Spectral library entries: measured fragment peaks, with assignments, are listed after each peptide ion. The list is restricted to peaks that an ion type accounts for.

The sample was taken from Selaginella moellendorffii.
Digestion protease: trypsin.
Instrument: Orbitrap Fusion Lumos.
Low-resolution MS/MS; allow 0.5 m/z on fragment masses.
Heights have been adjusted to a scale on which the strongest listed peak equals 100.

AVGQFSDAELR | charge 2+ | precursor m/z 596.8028
  486.4 23 = b5-NH3+
  488.4 17 = y4+
  503.4 41 = b5+
  561.6 25 = y10++
  572.4 12 = b6-H2O+
  587.7 90 = prec-H2O++
  688.6 12 = b7-NH3+
  690.5 60 = y6+
  691.5 21 = y6+ 13C
  705.5 18 = b7+
  837.6 100 = y7+
  838.6 43 = y7+ 13C
  1022.7 65 = y9+
  1023.7 36 = y9+ 13C
Assignment confidence: secure, 98%

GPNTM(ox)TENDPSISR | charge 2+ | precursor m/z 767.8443
  499.4 3 = b5-H2O+
  517.3 4 = b5+
  559.5 100 = y5+
  560.5 18 = y5+ 13C
  600.4 2 = b6-H2O+
  634.1 6 = y11++
  674.5 15 = y6+
  675.6 3 = y6+ 13C
  747.4 5 = b7+
  748.5 3 = b7+ 13C
  759.2 65 = prec-H2O++
  788.6 17 = y7+
  843.5 3 = b8-H2O+
  861.5 5 = b8+
  917.7 14 = y8+
  918.6 5 = y8+ 13C
  958.6 11 = b9-H2O+
  959.6 12 = b9-NH3+
  960.6 3 = b9-NH3+ 13C
  976.6 64 = b9+
  977.6 16 = b9+ 13C
  1018.8 37 = y9+
  1019.8 11 = y9+ 13C
  1165.8 14 = y10+
  1166.8 6 = y10+ 13C
  1255.9 3 = b12-H2O+
  1266.9 13 = y11+
  1267.9 5 = y11+ 13C
  1273.8 10 = b12+
  1274.8 4 = b12+ 13C
  1360.8 4 = b13+
Assignment confidence: secure, 99%

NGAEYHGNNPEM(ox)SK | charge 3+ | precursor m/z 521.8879
  243.1 9 = b3+
  446.9 11 = y8++
  597.1 63 = y10++
  607.5 39 = y5+
  661.7 100 = y11++
  696.9 71 = y12++
  725.6 19 = y13++
Assignment confidence: secure, 98%

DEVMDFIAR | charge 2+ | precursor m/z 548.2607
  217.1 8 = a2+
  227.2 5 = b2-H2O+
  245.1 28 = b2+
  344.2 28 = b3+
  359.4 10 = y3+
  426.4 9 = y7++
  475.1 35 = b4+
  506.5 12 = y4+
  539.1 43 = prec-H2O++
  590.4 11 = b5+
  621.5 39 = y5+
  622.5 13 = y5+ 13C
  737.5 7 = b6+
  752.6 100 = y6+
  753.5 35 = y6+ 13C
  850.6 13 = b7+
  851.7 69 = y7+
  852.7 30 = y7+ 13C
  921.7 6 = b8+
Assignment confidence: secure, 99%

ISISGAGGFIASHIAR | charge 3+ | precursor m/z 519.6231
  201.2 4 = b2+
  401.4 3 = b4+
  453.2 18 = y14+++
  579.1 41 = y12++
  583.5 2 = y5+
  622.7 79 = y13++
  679.2 100 = y14++
  722.8 50 = y15++
Assignment confidence: secure, 99%